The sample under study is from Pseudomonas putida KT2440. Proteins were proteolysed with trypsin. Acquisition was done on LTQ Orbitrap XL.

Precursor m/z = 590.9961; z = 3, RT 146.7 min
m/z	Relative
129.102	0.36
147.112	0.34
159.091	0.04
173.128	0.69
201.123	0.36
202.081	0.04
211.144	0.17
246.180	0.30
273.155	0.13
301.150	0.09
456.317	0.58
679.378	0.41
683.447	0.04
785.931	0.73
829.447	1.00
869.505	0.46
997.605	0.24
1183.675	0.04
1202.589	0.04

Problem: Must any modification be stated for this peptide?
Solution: No, none to report.

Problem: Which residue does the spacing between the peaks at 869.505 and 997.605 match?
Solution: Gap 128.100: lysine (K), residue mass 128.095.

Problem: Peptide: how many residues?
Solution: The peptide is 17 residues long.

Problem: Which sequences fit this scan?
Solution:
  LSGGVSSWKADNLPLVK (99%)

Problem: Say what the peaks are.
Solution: 129.102 (y1-H2O) | 147.112 (y1) | 159.091 (W immonium) | 173.128 (a2) | 201.123 (b2) | 202.081 (int SGG) | 211.144 (int LP) | 246.180 (y2) | 301.150 (int SGGV) | 456.317 (y4) | 679.378 (y12++) | 683.447 (y6) | 785.931 (y15++) | 829.447 (y16++) | 869.505 (y8) | 997.605 (y9) | 1183.675 (y10)

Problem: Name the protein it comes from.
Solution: Sulfurtransferase (PP_5055, Q88CX5), residues 121 to 137.

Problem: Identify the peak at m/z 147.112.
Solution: m/z 147.112 = y1; the last residue (K), charge 1+.